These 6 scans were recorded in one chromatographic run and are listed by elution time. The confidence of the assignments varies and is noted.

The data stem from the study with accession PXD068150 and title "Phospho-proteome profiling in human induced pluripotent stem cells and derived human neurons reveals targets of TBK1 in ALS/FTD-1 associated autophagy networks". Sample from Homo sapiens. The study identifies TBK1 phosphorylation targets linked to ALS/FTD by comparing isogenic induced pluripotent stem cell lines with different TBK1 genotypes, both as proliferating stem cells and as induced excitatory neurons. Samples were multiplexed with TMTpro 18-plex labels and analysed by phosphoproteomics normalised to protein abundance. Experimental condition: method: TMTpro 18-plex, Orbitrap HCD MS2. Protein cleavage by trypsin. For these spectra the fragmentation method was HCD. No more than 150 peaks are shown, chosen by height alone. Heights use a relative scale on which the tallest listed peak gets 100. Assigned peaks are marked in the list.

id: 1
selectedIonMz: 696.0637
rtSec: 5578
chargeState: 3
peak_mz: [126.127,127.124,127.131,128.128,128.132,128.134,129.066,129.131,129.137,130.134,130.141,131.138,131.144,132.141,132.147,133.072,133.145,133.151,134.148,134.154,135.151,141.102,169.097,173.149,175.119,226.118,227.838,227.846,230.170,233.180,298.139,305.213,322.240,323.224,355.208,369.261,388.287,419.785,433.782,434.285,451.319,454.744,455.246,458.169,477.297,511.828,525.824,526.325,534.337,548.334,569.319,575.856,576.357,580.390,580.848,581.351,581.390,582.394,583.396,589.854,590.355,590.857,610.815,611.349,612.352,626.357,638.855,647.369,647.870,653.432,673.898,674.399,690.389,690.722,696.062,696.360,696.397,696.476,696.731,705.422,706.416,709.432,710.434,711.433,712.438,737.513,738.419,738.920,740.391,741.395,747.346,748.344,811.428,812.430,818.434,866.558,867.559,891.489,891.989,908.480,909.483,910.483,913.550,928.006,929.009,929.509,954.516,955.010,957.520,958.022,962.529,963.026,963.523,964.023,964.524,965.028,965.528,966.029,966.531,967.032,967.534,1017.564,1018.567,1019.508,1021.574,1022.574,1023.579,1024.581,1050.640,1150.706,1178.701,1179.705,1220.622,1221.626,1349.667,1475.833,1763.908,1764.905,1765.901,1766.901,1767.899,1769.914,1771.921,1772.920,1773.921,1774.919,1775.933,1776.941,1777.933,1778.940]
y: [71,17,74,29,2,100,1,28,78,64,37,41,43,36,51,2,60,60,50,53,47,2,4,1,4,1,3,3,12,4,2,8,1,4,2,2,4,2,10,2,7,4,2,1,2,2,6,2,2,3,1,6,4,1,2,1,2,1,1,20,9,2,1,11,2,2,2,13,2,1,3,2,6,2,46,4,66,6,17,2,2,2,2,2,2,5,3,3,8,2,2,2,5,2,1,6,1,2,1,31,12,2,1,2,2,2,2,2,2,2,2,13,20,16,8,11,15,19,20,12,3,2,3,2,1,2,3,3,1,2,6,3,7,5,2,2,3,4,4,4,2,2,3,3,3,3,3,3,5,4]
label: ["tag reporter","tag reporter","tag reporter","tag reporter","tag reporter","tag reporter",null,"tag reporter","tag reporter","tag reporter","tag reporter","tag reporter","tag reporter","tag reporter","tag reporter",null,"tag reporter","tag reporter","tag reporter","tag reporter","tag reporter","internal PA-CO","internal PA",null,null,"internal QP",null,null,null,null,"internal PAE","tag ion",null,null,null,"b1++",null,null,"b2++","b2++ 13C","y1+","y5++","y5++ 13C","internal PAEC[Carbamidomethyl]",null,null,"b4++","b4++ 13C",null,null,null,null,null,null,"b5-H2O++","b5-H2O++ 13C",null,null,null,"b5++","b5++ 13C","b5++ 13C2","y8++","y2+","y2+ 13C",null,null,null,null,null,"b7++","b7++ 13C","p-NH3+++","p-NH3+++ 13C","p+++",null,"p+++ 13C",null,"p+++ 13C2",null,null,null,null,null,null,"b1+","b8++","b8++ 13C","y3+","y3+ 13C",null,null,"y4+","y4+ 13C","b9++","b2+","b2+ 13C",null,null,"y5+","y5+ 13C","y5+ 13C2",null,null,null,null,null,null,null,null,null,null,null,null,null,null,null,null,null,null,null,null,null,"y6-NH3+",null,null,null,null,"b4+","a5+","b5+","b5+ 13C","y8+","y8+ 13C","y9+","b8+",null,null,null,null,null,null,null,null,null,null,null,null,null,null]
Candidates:
  [TMTpro]-K[TMTpro]EPSQPAEC[Carbamidomethyl]K[TMTpro] (confidence 99%)
Molecular formula: C72[13C]21H155N17[15N]6O27S | Protein's organism: Homo sapiens

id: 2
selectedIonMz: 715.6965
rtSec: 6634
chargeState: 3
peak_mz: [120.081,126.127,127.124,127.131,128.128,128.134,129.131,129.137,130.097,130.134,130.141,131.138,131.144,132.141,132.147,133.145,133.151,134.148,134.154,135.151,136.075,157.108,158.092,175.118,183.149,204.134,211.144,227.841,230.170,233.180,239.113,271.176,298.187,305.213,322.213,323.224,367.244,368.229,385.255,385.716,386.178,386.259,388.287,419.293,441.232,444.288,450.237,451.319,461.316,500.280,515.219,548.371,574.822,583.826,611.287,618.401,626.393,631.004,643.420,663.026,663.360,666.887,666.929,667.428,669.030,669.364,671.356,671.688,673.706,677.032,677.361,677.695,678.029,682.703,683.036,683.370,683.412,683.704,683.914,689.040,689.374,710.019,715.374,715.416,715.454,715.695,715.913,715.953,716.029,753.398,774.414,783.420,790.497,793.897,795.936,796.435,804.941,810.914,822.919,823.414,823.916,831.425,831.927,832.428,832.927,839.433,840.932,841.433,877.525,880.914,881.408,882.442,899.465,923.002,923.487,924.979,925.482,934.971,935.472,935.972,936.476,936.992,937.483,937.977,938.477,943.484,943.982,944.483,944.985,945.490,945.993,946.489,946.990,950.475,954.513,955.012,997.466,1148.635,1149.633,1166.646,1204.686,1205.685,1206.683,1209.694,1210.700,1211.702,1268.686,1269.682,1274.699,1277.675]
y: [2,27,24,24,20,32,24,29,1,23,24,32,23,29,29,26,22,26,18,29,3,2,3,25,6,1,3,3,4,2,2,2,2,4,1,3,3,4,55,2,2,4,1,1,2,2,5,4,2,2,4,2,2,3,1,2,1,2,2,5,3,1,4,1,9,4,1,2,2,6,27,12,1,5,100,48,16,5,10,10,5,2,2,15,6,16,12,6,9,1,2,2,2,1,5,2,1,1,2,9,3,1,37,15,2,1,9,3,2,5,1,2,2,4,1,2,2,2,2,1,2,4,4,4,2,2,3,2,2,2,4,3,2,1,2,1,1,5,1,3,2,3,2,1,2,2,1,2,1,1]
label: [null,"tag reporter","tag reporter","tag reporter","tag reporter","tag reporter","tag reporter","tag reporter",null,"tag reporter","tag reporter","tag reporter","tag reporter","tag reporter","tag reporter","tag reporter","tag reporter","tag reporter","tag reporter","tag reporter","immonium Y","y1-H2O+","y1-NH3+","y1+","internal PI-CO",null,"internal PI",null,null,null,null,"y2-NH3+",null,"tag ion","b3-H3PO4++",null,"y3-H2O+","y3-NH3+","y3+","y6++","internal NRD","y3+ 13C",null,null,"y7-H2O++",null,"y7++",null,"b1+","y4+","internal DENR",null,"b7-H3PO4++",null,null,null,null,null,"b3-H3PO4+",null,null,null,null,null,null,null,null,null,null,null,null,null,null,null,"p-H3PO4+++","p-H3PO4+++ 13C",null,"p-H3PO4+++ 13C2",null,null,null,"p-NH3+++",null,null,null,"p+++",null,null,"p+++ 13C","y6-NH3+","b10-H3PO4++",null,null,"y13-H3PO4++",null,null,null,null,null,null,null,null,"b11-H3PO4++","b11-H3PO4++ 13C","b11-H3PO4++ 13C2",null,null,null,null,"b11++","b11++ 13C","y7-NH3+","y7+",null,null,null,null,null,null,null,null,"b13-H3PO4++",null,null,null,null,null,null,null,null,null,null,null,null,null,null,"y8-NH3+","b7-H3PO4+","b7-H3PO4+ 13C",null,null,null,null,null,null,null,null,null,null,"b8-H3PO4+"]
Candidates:
  [TMTpro]-RIS[Phospho]YVQDENRDPIR (confidence 99%)
Molecular formula: C82[13C]7H147N26[15N]2O31P | Protein's organism: Homo sapiens

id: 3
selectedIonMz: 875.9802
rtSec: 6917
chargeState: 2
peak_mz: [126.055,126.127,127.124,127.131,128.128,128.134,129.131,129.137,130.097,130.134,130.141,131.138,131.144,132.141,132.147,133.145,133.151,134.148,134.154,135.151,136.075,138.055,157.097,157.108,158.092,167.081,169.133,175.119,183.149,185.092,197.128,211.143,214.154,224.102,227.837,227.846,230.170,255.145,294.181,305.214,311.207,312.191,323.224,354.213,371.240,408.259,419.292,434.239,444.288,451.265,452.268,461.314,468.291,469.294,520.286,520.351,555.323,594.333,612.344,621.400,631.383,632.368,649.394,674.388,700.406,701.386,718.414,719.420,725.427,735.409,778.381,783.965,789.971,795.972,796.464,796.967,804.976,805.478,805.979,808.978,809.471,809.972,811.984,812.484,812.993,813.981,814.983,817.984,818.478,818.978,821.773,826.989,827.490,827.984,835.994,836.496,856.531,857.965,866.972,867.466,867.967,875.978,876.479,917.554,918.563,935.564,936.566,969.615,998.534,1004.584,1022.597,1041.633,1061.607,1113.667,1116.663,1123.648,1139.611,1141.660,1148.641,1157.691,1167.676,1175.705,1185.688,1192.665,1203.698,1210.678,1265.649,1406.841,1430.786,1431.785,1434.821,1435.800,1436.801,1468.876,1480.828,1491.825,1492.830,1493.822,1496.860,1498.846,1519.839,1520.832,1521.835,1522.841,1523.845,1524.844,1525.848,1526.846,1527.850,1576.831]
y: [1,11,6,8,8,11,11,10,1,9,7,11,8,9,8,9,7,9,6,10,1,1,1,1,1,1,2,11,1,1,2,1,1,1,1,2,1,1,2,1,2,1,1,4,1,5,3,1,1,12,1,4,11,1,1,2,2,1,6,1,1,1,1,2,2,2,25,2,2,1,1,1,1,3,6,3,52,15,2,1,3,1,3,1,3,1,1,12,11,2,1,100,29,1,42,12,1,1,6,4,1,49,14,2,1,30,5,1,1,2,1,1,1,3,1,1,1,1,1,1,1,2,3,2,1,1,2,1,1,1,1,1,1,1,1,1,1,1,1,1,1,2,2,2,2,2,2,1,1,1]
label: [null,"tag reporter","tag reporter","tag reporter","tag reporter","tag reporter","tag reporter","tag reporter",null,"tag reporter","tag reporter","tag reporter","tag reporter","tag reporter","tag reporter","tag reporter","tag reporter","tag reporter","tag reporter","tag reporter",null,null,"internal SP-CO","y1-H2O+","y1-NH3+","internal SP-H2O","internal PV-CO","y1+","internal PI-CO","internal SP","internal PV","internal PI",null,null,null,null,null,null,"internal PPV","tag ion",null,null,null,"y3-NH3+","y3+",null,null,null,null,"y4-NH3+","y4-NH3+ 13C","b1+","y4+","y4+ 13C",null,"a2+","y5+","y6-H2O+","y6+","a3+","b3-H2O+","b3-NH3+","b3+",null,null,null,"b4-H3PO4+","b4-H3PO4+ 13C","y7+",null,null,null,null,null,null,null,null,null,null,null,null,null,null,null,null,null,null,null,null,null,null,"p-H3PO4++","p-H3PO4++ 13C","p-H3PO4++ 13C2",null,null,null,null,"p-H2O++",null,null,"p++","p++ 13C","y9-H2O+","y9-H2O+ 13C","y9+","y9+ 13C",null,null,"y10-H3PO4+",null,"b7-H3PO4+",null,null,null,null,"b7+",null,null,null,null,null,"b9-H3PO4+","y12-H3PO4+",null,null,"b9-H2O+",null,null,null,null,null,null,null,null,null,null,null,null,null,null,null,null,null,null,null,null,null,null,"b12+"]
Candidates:
  [TMTpro]-RSTS[Phospho]PIIGSPPVR (confidence 80%)
  [TMTpro]-RS[Phospho]TSPIIGSPPVR (confidence 15%)
Protein's organism: Homo sapiens

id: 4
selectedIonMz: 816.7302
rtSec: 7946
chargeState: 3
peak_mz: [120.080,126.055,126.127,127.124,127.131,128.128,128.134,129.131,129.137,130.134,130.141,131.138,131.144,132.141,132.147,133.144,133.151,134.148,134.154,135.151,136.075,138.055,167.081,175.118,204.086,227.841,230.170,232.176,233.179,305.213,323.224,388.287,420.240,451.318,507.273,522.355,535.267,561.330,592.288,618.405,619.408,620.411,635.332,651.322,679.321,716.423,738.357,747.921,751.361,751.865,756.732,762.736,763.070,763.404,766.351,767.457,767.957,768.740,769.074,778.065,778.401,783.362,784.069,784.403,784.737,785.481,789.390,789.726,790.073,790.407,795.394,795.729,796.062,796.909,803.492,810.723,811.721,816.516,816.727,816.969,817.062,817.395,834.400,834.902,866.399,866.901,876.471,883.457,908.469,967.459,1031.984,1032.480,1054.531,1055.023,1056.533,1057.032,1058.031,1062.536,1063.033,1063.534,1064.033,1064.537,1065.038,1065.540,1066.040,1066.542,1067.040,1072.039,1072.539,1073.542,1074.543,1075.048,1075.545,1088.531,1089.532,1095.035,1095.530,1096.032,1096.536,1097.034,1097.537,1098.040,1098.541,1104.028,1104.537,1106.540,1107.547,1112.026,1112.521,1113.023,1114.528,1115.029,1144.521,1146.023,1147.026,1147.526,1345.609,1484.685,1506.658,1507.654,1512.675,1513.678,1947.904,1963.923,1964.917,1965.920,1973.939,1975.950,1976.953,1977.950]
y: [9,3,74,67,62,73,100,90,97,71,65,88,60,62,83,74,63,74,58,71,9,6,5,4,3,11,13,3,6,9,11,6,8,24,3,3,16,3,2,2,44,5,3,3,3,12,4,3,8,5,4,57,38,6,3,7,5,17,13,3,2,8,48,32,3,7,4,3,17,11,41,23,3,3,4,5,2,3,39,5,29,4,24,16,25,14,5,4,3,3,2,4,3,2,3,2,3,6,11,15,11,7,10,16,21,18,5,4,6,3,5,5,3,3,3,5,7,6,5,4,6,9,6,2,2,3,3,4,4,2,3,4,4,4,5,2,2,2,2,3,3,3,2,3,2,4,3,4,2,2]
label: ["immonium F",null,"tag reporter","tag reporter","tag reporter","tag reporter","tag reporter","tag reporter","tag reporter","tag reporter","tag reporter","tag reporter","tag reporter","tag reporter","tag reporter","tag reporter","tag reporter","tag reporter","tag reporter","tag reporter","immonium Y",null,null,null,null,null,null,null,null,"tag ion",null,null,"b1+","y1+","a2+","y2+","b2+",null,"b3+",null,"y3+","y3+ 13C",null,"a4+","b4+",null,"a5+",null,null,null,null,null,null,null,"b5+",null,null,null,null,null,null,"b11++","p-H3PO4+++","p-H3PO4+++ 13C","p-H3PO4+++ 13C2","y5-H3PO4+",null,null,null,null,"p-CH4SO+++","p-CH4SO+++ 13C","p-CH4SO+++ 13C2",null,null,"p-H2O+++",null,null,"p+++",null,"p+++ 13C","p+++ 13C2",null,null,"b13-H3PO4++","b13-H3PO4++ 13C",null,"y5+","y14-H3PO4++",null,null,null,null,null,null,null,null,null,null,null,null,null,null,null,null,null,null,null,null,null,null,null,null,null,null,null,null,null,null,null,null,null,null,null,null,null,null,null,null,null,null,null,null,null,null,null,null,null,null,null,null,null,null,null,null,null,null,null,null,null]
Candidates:
  [TMTpro]-DDGSSM[Oxidation]SFYVRPS[Phospho]PAK[TMTpro] (confidence 98%)
Molecular formula: C91[13C]14H165N22[15N]4O36PS | Protein's organism: Homo sapiens

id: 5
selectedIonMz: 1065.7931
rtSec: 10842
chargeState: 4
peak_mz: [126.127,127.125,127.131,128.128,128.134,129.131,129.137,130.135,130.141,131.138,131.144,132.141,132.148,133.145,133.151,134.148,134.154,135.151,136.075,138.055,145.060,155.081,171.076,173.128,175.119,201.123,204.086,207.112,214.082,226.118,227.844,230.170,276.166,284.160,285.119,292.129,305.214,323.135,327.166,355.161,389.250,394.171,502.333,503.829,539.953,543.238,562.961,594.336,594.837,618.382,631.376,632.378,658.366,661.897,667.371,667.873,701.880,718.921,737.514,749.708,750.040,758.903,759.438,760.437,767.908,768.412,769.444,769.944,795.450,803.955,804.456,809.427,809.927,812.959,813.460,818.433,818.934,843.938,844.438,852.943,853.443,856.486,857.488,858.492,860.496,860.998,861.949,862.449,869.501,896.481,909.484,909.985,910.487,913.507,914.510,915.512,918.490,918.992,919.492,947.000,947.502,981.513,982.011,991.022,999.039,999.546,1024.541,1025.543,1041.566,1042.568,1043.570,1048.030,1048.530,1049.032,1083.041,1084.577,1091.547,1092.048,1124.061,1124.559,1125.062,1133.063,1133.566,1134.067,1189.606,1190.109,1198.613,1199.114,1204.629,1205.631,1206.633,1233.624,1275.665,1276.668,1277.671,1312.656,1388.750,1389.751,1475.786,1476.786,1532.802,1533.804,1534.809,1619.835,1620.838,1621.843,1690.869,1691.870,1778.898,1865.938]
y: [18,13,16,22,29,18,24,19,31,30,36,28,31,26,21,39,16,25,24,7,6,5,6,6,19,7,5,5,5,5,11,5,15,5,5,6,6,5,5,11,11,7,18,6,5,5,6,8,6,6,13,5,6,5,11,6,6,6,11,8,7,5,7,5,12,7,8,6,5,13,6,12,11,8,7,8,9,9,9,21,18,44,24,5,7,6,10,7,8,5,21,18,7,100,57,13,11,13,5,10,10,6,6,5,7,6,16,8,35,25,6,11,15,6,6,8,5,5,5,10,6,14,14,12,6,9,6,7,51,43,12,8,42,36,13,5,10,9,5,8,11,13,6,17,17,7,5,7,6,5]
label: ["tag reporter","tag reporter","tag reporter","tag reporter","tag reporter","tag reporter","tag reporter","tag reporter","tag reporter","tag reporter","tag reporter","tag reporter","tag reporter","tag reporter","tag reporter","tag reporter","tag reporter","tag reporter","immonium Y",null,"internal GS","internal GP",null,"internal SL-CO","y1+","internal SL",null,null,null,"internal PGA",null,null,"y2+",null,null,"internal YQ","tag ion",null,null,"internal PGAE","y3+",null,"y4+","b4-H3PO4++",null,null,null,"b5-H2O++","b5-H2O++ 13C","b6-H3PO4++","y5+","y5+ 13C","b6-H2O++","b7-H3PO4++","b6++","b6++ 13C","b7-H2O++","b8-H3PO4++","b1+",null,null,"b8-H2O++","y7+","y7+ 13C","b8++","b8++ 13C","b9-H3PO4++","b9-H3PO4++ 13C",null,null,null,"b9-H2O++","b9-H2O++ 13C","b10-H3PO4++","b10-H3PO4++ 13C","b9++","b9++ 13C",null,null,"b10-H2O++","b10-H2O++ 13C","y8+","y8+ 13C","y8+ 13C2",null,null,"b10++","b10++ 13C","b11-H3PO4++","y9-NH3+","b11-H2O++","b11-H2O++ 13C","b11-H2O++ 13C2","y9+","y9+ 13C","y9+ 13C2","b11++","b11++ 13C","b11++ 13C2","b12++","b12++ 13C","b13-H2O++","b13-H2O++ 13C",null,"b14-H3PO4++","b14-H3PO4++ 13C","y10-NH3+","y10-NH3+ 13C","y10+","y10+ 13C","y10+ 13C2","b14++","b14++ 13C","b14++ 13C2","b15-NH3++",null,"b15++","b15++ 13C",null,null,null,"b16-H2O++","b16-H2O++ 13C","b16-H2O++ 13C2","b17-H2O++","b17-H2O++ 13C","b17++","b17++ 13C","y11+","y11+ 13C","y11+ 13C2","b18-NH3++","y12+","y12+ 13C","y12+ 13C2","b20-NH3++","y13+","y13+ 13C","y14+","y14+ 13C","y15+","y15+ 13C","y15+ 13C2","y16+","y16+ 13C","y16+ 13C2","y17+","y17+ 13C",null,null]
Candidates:
  [TMTpro]-K[TMTpro]SS[Phospho]LTQSNTSLGSDSTLSSASGSLAYQGPGAELLTR (confidence 55%)
  [TMTpro]-K[TMTpro]S[Phospho]SLTQSNTSLGSDSTLSSASGSLAYQGPGAELLTR (confidence 40%)
Protein's organism: Homo sapiens

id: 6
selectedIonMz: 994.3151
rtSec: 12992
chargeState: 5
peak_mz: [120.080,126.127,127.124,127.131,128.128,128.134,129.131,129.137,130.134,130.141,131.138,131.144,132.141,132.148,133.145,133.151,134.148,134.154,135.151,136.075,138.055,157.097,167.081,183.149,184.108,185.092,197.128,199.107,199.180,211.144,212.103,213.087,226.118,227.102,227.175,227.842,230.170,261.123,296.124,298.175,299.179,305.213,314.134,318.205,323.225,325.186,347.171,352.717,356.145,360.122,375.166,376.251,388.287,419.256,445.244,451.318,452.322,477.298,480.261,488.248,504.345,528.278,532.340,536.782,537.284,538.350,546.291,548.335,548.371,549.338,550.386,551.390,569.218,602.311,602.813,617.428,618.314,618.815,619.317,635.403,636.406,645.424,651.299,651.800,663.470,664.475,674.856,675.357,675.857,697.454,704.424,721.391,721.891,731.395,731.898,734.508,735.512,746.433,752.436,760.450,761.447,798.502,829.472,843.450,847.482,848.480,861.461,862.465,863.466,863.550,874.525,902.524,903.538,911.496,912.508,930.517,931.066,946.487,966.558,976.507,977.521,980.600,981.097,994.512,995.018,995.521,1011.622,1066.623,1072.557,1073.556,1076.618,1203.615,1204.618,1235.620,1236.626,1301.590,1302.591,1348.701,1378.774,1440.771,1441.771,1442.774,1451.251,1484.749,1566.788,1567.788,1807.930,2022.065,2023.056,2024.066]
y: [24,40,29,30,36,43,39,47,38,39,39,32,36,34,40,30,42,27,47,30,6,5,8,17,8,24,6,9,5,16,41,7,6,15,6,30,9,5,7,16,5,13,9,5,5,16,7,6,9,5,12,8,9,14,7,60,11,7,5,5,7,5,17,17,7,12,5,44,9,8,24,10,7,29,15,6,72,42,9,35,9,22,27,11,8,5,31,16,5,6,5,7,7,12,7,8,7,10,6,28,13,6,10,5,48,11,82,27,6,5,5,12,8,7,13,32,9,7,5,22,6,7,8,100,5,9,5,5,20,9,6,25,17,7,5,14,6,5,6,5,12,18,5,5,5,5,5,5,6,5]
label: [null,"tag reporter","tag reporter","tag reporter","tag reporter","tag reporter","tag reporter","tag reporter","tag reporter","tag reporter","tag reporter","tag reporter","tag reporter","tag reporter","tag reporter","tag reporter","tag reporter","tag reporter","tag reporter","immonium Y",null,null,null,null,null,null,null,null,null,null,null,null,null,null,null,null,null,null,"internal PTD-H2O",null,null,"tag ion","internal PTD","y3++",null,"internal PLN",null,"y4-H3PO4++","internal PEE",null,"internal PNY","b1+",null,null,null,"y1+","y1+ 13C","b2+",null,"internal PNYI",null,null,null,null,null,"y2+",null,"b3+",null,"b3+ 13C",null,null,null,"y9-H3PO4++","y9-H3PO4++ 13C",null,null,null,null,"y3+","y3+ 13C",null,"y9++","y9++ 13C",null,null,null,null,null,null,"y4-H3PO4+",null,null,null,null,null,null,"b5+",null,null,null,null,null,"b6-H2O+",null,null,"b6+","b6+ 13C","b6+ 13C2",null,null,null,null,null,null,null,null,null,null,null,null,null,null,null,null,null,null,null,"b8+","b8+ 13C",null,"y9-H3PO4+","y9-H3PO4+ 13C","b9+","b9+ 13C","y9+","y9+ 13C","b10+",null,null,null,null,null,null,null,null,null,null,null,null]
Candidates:
  [TMTpro]-ATAPTDPNYIILAPLNPGSQLLRPVYQEDTIPEESGS[Phospho]PSK[TMTpro] (confidence 85%)
Molecular formula: C206[13C]14H351N50[15N]4O73P | Protein's organism: Homo sapiens